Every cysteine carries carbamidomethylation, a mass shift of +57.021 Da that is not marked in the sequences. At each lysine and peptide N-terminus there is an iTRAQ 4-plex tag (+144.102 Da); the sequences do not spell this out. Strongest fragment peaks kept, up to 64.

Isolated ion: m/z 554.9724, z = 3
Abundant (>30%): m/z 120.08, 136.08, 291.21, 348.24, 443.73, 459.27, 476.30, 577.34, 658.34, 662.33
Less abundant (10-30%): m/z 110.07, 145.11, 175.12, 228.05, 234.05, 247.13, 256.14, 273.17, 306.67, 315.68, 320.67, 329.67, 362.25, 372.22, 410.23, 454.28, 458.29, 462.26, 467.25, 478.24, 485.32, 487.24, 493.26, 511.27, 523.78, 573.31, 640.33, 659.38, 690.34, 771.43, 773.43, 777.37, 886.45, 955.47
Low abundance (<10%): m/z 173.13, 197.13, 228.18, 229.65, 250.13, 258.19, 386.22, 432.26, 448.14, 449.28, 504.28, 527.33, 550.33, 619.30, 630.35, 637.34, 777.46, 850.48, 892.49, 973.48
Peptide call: QHTFIDSLTQGK
Estimated confidence: near certain
PTMs: only the fixed ones
Calculated monoisotopic mass: 1661.8981 Da
Error: -1.6 ppm
Share of listed intensity explained: 63%
Bonds covered: 11 of 11
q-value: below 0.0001
Fragment annotation:
  291.21 y1
  348.24 y2
  476.30 y3
  577.34 y4
  777.46 y6
  892.49 y7
  273.17 b1
  410.23 b2
  511.27 b3
  256.14 b3(2+)
  658.34 b4
  329.67 b4(2+)
  771.43 b5
  386.22 b5(2+)
  886.45 b6
  443.73 b6(2+)
  973.48 b7
  487.24 b7(2+)
  458.29 y3-H2O
  459.27 y3-NH3
  493.26 b3-H2O
  247.13 b3-H2O(2+)
  640.33 b4-H2O
  320.67 b4-H2O(2+)
  955.47 b7-H2O
  478.24 b7-H2O(2+)
  630.35 a4
  110.07 H immonium
  120.08 F immonium
  145.11 whole tag

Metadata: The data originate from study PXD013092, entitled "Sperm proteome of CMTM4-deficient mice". Taxonomy: Mus musculus. Conditions of this sample: material: sperm; itraq mix: Cmtm4 knockout and wild type. Digested with trypsin. Spectra were acquired on Q Exactive.